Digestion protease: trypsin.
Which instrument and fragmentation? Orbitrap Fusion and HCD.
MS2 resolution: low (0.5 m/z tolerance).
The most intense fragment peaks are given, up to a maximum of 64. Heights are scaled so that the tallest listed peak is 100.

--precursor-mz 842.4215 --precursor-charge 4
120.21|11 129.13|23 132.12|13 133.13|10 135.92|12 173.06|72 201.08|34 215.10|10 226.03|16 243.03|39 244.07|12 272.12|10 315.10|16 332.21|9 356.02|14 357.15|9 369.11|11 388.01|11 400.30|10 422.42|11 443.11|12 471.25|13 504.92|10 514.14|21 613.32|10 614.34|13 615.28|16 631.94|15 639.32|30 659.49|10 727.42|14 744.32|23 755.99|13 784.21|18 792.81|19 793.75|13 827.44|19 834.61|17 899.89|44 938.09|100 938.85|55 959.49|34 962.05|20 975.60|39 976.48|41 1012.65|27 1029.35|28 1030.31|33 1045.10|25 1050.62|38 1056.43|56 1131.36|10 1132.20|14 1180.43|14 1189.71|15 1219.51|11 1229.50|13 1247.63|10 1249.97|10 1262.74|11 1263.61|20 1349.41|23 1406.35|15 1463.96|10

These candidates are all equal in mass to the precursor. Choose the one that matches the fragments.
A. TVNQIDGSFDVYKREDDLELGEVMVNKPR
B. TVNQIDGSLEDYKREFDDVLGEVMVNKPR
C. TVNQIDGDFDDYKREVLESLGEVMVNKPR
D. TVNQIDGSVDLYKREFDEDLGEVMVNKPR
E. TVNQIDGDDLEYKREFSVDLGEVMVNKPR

(C)
Compare the matched b and y ions: 17 for A, 17 for B, 22 for C, 16 for D and 18 for E.

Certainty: 99%
Annotated peaks: 120.21: immonium F, 135.92: immonium Y, 173.06: a2, 201.08: b2, 272.12: y2, 315.10: b3, 400.30: y3, 422.42: y7 2+ or b8 2+, 443.11: b4, 514.14: y4, 613.32: y5, 615.28: y11 2+, 744.32: y6, 834.61: b14 2+, 899.89: y23 3+, 938.09: y24 3+, 975.60: y25 3+, 1029.35: y9, 1056.43: y27 3+, 1131.36: y19 2+, 1229.50: y11, 1262.74: y21 2+ or b22 2+, 1406.35: y24 2+